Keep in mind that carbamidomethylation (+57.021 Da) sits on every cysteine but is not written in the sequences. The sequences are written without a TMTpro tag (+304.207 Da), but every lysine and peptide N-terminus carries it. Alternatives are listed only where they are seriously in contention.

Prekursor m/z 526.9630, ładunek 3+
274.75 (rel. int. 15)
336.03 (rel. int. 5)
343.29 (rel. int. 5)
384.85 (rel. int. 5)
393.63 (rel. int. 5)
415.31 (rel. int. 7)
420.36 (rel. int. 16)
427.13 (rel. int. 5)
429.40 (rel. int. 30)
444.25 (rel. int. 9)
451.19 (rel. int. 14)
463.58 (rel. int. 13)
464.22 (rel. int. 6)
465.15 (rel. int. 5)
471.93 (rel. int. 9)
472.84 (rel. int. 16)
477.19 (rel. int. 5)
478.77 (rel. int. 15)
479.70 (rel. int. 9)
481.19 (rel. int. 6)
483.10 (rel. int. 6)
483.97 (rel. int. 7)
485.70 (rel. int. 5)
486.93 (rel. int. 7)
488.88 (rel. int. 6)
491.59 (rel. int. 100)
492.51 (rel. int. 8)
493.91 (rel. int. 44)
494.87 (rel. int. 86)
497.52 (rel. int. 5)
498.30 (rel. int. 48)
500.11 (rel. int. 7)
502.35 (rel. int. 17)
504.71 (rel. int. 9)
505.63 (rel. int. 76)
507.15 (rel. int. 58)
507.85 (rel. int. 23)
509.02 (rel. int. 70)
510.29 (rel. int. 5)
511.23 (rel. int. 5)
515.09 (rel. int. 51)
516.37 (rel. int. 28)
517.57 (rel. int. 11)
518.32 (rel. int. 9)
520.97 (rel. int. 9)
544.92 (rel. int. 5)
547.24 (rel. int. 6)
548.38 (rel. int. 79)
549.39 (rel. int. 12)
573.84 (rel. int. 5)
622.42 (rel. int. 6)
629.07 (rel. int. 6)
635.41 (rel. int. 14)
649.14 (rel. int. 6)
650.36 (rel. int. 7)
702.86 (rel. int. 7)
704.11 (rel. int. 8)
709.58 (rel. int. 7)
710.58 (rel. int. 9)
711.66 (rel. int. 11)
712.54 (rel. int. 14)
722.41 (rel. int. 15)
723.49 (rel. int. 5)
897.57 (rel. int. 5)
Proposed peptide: HQDTASSPK, probability 99%
Modifications: only the fixed ones
Formula: C55[13C]14H113N15[15N]4O22
Calculated mass: 1577.8659 Da
Protein match: Rho GTPase-activating protein 12 (ARHGAP12, Q8IWW6)
Residues whose order the peaks leave open: H1-Q2, D3-A5
Peaks accounted for: 274.75 (y2++), 420.36 (b5-H2O++), 429.40 (b5++), 451.19 (y1), 472.84 (b6++), 505.63 (y7++), 516.37 (b7++), 520.97 (parent-H2O+++), 548.38 (y2), 549.39 (y2 13C), 635.41 (y3), 722.41 (y4), 723.49 (y4 13C)

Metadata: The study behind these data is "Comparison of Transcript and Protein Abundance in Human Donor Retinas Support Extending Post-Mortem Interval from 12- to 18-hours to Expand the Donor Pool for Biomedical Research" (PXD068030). Source species: Homo sapiens. Conditions of this sample: material: retina (macular punch inferior to fovea); mixed in multiplex: post-mortem interval 12 h and 18 h, 7 donors; fraction: high pH fraction 21% acetonitrile. Enzyme used for proteolysis: trypsin. Instrument used: Orbitrap Eclipse. Fragmentation used: CID. Low-resolution MS/MS; allow 0.5 m/z on fragment masses.